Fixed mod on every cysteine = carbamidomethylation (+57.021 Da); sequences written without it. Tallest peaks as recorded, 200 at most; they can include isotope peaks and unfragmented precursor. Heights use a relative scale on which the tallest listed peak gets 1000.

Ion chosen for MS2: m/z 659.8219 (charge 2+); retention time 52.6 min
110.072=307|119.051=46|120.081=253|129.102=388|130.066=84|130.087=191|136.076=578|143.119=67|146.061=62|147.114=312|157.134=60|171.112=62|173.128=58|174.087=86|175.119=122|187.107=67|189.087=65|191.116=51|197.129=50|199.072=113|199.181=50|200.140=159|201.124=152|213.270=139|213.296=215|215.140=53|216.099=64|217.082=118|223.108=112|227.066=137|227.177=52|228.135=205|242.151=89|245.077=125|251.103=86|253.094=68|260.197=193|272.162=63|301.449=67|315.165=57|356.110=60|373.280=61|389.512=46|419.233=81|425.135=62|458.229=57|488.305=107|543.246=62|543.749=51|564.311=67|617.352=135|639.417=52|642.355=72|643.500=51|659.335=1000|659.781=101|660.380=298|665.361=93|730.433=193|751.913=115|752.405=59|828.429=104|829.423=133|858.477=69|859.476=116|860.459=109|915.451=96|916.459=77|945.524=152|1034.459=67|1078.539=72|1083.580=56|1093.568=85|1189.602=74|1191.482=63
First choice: EDESQLEDIIK
Match confidence: firm
Modifications: none | Calculated mass: 1317.6300 Da | Intensity explained: 25% | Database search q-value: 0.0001 | Organism: Danio rerio
Annotation: {"147.114": "y1", "260.197": "y2", "373.280": "y3", "488.305": "y4", "617.352": "y5", "730.433": "y6", "858.477": "y7", "945.524": "y8", "1189.602": "y10", "245.077": "b2", "129.102": "y1-H2O", "130.087": "y1-NH3", "227.066": "b2-H2O", "356.110": "b3-H2O", "217.082": "a2"}

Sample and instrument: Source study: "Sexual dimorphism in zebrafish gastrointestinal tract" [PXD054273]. Taxon: Danio rerio. Experimental condition: material: gastrointestinal tract. Enzymatic digestion was performed using trypsin. MS2 spectra: HCD, acquired on Q Exactive HF.